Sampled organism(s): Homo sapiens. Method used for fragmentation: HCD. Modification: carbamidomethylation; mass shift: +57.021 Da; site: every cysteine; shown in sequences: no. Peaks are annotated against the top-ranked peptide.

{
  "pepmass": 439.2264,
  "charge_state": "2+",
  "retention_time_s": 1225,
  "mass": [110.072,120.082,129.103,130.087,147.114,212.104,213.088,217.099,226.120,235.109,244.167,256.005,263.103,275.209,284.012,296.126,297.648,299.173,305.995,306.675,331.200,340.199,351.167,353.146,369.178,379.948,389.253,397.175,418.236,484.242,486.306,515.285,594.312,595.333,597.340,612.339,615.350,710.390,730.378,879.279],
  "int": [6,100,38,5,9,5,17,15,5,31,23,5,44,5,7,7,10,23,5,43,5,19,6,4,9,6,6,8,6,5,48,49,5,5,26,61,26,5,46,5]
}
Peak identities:
120.082 Imm-F
486.306 y4
730.378 y6
263.103 b2
129.103 y1-H2O
235.109 a2
615.350 y5
597.340 y5-H2O
299.173 y5-H2O^2
340.199 internal PNK
147.114 y1
389.253 y3
130.087 y1-NH3
212.104 internal PN
275.209 y2
Proposed sequence: FDEPNKK
Estimated confidence: near certain
Modified residues: none; Elemental formula: C39H60N10O13; Calculated monoisotopic mass: 876.4341 Da; Precursor mass error: +4.7 ppm; Observed mass: 876.438 Da; Residues the ladder does not order: none